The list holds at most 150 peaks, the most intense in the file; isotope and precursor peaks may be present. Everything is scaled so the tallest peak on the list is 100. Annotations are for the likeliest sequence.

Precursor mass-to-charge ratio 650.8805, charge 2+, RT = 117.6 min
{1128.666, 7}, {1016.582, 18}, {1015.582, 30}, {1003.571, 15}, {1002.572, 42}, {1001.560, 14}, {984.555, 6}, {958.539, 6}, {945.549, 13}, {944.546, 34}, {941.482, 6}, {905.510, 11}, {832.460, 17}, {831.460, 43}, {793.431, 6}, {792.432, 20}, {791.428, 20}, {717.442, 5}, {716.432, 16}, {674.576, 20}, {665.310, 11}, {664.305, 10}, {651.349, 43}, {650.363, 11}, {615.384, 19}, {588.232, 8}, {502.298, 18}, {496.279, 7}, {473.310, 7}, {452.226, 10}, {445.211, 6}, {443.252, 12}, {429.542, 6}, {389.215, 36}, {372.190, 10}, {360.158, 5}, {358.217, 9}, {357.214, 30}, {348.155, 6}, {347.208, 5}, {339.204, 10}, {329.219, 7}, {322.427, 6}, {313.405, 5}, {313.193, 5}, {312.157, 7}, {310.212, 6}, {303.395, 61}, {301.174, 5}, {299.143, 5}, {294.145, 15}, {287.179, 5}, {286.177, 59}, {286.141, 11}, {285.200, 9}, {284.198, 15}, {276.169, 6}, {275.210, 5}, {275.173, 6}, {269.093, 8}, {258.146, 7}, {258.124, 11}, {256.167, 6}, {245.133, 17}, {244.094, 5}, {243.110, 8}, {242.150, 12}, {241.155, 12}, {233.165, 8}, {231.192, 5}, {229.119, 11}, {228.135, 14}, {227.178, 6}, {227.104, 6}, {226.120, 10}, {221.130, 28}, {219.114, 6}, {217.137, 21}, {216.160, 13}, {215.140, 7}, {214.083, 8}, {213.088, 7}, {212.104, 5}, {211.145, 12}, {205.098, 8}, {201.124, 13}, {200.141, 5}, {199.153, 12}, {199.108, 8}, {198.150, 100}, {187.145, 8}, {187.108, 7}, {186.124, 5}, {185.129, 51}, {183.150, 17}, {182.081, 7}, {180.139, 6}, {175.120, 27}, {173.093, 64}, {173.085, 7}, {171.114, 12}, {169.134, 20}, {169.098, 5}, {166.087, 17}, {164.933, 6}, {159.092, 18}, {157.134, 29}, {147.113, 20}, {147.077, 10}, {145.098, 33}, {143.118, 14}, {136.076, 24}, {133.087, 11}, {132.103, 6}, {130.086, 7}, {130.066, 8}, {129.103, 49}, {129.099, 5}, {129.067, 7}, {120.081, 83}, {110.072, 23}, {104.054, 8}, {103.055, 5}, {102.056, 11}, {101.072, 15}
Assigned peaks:
147.113  y1 +K
275.173  y2 +Q
389.215  y3 +N
502.298  y4 +I
615.384  y5 +I
716.432  y6 +T
831.460  y7 +D
944.546  y8 +I
1015.582  y9 +A
1128.666  y10 +L
173.093  b2 +TA
286.177  b3 +L
357.214  b4 +A
129.103  y1-18
130.086  y1-17
258.146  y2-17
372.190  y3-17
339.204  b4-18
145.098  a2
329.219  a4
256.167  ALA internal
443.252  IDTI internal
101.072  immonium Q
287.179  b3 M+1
358.217  b4 M+1
717.442  y6 M+1
832.460  y7 M+1
945.549  y8 M+1
1016.582  y9 M+1
Match: TALAIDTIINQK - confident, 99%
Elemental formula: C57H101N15O19
Intensity explained: 32%
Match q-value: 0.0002
Protein's organism: Drosophila melanogaster
Precursor neutral mass: 1299.746 Da
Order not fixed by the main ion series: T1-A2

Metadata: In terms of species, the sample is from Drosophila melanogaster. Enzyme used for proteolysis: trypsin. MS/MS fragmentation: HCD.